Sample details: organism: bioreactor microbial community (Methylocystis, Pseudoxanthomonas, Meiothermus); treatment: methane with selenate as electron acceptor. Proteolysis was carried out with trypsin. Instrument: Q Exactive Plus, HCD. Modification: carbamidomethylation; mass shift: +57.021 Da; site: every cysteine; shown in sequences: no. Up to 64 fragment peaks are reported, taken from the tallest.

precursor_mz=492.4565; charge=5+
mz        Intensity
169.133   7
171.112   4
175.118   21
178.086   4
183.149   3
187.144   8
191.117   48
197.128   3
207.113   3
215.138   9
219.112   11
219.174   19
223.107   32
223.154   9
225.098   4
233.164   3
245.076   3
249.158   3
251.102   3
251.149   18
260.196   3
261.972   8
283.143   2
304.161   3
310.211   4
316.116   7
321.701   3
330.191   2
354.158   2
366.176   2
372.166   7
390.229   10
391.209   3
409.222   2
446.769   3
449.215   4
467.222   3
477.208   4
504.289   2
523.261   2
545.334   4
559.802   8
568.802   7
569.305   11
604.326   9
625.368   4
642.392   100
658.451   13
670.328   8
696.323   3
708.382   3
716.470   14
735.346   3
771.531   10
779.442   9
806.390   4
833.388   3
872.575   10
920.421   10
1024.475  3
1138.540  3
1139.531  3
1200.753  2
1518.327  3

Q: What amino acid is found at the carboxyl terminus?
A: Arginine [R].

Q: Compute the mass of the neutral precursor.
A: From (m/z − 1.00728) × 5 we get 2457.246 Da.

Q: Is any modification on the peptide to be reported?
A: None.

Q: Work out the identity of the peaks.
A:
  642.39 y(5)
  191.12 a(2)
  223.11 internal-SY-CO
  175.12 y(1)
  251.15 internal-HL
  219.11 b(2)
  390.23 y(6)²⁺
  223.15 internal-HL-CO
  604.33 y(10)²⁺
  779.44 y(6)
  559.80 y(9)-H2O²⁺
  372.17 internal-FSH
  568.80 y(9)²⁺
  316.12 internal-AED
  625.37 y(5)-NH3
  225.10 internal-SH
  545.33 y(4)
  1138.54 b(10)
  251.10 internal-SY
  446.77 y(7)²⁺
  245.08 internal-ED
  1024.48 b(9)
  321.70 y(5)²⁺
  304.16 y(2)
  504.29 y(8)²⁺
  366.18 internal-DLH
  354.16 internal-FSH-H2O
  409.22 internal-SHLA

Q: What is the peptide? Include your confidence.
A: AFSYFSHLANIAEDLHPLKER
Probability: 99%

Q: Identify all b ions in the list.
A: b2, b9 and b10.

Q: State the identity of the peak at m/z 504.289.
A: The peak at m/z 504.289 belongs to y(8)²⁺, i.e. the last 8 residues (DLHPLKER), charge 2+.

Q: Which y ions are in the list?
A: y1, y2, y4, y5, y6, y7, y8, y9 and y10.

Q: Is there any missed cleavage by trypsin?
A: 1 (after K19).